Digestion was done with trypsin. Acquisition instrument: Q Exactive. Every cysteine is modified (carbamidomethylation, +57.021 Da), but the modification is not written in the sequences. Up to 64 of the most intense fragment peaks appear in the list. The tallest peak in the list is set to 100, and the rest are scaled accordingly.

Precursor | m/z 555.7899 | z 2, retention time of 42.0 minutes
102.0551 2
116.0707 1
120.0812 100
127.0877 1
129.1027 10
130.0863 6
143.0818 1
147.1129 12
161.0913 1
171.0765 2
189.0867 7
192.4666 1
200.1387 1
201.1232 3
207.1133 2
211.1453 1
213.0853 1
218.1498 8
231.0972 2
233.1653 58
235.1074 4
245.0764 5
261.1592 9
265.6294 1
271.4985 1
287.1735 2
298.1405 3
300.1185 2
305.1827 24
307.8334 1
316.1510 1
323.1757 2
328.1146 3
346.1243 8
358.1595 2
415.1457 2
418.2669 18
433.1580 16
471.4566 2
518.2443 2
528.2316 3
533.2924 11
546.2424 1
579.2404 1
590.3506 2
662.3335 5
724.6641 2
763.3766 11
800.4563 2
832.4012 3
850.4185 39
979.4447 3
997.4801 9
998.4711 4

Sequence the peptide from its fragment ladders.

The 2+ precursor ion, m/z 555.7899, has neutral mass 1109.565 Da.

The y ions, taken from the C-terminus, build up from water plus a proton (19.018):
y1 147.1129: +128.0951 = K
y2 218.1498: +71.0369 = A
y3 305.1827: +87.0329 = S
y4 418.2669: +113.0842 = L/I
y5 533.2924: +115.0255 = D
y6 662.3335: +129.0411 = E
y7 763.3766: +101.0431 = T
y8 850.4185: +87.0419 = S
y9 997.4801: +147.0616 = F
From the last y ion to the intact peptide (MH+): 113.09 = L/I

The match is IFSTEDLSAK (calculated mass 1109.560 Da). Telling L from I takes more than these masses.

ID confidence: 0.99
Peaks accounted for:
- imm F, 120.0812
- a2, 233.1653
- y8, 850.4185
- y3, 305.1827
- y4, 418.2669
- internal-STED, 433.1580
- y1, 147.1129
- y7, 763.3766
- y5, 533.2924
- y1-H2O, 129.1027
- y9, 997.4801
- b2, 261.1592
- y2, 218.1498
- internal-TED, 346.1243
- internal-ST, 189.0867
- y1-NH3, 130.0863
- y6, 662.3335
- internal-ED, 245.0764
- internal-FS, 235.1074
- y8-H2O, 832.4012
- y2-NH3, 201.1232
- internal-TED-H2O, 328.1146
- internal-DLS-H2O, 298.1405
- internal-FS-CO, 207.1133
- internal-TE, 231.0972
- imm E, 102.0551
- internal-ST-H2O, 171.0765
- y3-H2O, 287.1735
- internal-EDL, 358.1595
- internal-DLS, 316.1510
- internal-ST-CO, 161.0913
- internal-TE-H2O, 213.0853
- y2-H2O, 200.1387